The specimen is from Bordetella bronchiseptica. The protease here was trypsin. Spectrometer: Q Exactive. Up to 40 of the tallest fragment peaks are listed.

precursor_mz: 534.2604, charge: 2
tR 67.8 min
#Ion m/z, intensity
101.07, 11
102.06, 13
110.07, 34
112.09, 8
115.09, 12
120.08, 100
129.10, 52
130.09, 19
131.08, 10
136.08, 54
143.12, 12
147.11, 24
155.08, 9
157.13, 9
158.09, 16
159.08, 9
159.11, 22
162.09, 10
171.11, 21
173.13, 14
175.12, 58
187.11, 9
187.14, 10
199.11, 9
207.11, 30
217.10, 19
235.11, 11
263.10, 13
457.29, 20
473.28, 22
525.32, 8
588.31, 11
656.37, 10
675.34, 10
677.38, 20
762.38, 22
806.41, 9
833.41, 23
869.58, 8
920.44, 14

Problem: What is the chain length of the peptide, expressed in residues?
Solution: Its length is 10 residues.

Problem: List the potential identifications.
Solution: FSASSDGIQR (prob. 0.99)

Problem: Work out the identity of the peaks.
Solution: Q immonium (101.07) | R-NH3 immonium (112.09) | F immonium (120.08) | int SA-CO (131.08) | int GI-CO (143.12) | y1-NH3+ (158.09) | int SA (159.08) | int GI (171.11) | y1+ (175.12) | a2+ (207.11) | b2-H2O+ (217.10) | b2+ (235.11) | y4+ (473.28) | y5+ (588.31) | y6+ (675.34) | y7+ (762.38) | y8+ (833.41) | y9+ (920.44)